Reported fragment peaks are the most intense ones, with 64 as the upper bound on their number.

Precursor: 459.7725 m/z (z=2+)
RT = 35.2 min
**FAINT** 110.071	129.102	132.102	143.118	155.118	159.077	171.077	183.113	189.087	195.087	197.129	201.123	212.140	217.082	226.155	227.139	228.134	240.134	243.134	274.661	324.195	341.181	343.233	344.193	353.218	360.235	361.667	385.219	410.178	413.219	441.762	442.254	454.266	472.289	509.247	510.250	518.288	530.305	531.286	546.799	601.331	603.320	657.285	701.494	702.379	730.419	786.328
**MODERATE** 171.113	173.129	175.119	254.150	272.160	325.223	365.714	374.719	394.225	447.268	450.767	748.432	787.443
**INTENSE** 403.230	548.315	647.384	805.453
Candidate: IGTVTSGKR
Confidence: confident, 99%
Calculated monoisotopic mass: 917.5294 Da
Error: +1.1 ppm
Bonds covered: 7 of 8
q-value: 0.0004
Protein match: Antithrombin-III (SERPINC1, P01008)
Protein's organism: Homo sapiens
Ions assigned:
- 143.118: a2+
- 159.077: internal-GT
- 171.077: internal-TS-H2O
- 171.113: b2+
- 173.129: internal-TV-CO
- 175.119: y1+
- 183.113: internal-TV-H2O
- 189.087: internal-TS
- 201.123: internal-TV
- 254.150: b3-H2O+
- 272.160: b3+
- 274.661: y5++
- 324.195: y6++
- 353.218: b4-H2O+
- 360.235: y3+
- 365.714: y7-H2O++
- 374.719: y7++
- 394.225: y8-H2O++
- 403.230: y8++
- 447.268: y4+
- 450.767: precursor-H2O++
- 454.266: b5-H2O+
- 530.305: y5-H2O+
- 531.286: y5-NH3+
- 548.315: y5+
- 647.384: y6+
- 730.419: y7-H2O+
- 748.432: y7+
- 787.443: y8-H2O+
- 805.453: y8+

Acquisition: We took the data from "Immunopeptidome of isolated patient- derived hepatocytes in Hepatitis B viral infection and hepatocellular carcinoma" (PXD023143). Sample organism: Homo sapiens. Was there a digestion step? No, the peptides were measured without protease treatment. Spectra from Orbitrap Fusion Lumos, fragmentation method HCD.